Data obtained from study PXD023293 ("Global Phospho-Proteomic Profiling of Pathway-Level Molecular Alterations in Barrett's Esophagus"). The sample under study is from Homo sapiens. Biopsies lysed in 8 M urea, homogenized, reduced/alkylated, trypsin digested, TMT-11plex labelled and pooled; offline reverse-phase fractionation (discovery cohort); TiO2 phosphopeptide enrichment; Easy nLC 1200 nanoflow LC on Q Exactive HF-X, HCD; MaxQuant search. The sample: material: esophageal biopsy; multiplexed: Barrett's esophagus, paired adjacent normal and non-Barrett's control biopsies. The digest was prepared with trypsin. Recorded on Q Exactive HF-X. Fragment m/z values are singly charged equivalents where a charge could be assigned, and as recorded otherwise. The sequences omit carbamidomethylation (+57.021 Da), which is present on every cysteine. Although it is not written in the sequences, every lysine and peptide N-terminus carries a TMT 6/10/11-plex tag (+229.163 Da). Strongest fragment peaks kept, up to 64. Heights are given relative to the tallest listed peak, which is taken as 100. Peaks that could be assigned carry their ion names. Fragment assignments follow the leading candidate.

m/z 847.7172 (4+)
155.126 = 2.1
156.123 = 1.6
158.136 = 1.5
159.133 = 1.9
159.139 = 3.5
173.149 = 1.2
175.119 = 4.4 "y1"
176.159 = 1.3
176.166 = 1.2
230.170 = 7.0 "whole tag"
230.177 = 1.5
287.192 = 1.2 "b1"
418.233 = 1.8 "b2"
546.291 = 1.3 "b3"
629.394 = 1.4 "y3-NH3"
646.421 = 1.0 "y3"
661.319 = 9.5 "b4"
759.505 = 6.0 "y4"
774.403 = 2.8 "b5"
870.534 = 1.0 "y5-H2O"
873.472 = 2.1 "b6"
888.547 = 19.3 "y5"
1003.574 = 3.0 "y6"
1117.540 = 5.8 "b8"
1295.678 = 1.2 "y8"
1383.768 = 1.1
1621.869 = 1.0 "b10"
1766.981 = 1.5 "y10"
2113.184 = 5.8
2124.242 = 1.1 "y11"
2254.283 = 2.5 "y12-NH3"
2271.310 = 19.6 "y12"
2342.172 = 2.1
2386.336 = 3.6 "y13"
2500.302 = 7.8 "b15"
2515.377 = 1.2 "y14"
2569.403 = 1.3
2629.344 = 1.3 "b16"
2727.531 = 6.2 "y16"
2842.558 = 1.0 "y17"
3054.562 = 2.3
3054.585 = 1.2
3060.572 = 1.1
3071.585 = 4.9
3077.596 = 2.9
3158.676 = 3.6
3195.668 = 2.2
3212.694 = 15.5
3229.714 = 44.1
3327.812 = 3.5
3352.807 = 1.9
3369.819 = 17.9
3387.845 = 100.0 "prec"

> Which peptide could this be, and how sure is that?
1. GMQDLVEDFKNKYEDEINKR [99%]